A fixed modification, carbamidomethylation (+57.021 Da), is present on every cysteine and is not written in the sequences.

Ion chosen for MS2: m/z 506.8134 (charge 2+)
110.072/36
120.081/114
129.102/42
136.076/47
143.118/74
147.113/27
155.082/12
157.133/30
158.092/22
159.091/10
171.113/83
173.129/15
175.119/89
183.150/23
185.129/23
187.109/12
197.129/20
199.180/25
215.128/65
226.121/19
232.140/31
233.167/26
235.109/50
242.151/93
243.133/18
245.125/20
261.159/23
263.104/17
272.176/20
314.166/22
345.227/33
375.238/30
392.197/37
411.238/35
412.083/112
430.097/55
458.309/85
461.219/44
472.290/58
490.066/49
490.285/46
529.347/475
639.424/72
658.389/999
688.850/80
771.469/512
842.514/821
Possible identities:
1. GLALEALLGR - firm
Modified residues: none; Chemical formula: C45H81N13O13; Calculated monoisotopic mass: 1011.6077 Da; Error: +4.5 ppm; Backbone bonds with an ion: 8 of 9; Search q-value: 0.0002; Species: Toxoplasma gondii; Observed mass: 1011.612 Da; Residues whose order the peaks leave open: G1-L2
Peak labels: 143.118 -> a2, 157.133 -> internal LA-28, 158.092 -> y1-17, 171.113 -> b2, 175.119 -> y1, 185.129 -> internal LA, 232.140 -> y2, 242.151 -> b3, 243.133 -> internal LE, 345.227 -> y3, 458.309 -> y4, 529.347 -> y5, 658.389 -> y6, 771.469 -> y7, 842.514 -> y8

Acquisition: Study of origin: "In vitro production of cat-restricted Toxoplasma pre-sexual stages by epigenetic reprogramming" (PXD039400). Organisms in this study: Homo sapiens and Toxoplasma gondii RH. Recorded for this sample: strain: RH AP2XII-1 mAID / AP2XI-2 mAID; material: infected human foreskin fibroblast cells; genotype: AP2XII-1 and AP2XI-2 conditional double knockdown (auxin-inducible degron); treatment: indole-3-acetic acid (AP2 depletion); time: 48 h; medium: DMEM with 10% fetal bovine serum. Proteins were subjected to digestion with trypsin. The instrument in this experiment was Q Exactive HF.